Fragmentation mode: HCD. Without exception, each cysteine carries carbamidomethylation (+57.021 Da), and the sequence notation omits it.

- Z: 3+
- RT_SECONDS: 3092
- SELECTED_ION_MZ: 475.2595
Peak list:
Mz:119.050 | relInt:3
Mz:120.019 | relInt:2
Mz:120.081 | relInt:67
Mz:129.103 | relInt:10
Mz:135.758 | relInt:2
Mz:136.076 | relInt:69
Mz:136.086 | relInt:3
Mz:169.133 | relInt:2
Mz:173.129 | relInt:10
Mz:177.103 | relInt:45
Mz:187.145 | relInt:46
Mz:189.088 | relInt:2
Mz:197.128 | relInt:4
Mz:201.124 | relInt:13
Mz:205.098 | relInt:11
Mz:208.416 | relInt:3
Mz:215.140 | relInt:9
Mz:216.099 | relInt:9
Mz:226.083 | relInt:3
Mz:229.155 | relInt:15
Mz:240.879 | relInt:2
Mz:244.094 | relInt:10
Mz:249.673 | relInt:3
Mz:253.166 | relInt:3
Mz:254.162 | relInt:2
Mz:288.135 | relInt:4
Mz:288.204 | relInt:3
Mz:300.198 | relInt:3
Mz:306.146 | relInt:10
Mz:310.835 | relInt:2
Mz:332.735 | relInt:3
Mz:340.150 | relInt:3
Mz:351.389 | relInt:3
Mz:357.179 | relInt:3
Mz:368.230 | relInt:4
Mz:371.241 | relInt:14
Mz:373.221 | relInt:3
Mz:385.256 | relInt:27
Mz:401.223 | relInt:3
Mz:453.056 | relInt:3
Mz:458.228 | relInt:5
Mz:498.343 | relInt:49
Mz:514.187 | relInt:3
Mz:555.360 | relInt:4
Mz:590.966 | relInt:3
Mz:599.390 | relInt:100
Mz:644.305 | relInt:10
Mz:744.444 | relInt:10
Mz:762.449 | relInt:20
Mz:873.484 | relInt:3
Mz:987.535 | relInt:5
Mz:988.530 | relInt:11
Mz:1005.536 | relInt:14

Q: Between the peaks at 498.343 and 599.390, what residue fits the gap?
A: The observed gap, 101.047, agrees with the residue mass of threonine (T), 101.048.

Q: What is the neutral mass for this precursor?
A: The expression (m/z − 1.00728) × 3 evaluates to 1422.757 Da.

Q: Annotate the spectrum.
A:
229.155  y(2) +PL
385.256  y(3) +R
498.343  y(4) +I
249.673  y(4) 2+
599.390  y(5) +T
300.198  y(5) 2+
762.449  y(6) +Y
1005.536  y(8) +NE
205.098  b(2) +GF
306.146  b(3) +T
368.230  y(3)-NH3
744.444  y(6)-H2O
373.221  y(6)-NH3 2+
873.484  y(7)-H2O
987.535  y(8)-H2O
288.135  b(3)-H2O
401.223  b(4)-H2O
644.305  b(6)-H2O
177.103  a(2)
187.145  internal-TI-CO
197.128  internal-TI-H2O
215.140  internal-TI
216.099  internal-NE-CO
226.083  internal-NE-H2O
244.094  internal-NE
254.162  internal-RP
357.179  internal-INE
371.241  internal-TIR
458.228  internal-TINE
120.081  Imm-F
136.076  Imm-Y

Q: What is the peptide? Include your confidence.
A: GFTINEYTIRPL (99%)

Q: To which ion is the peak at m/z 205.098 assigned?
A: The peak at m/z 205.098 is b(2): the first 2 residues (GF), charge 1+.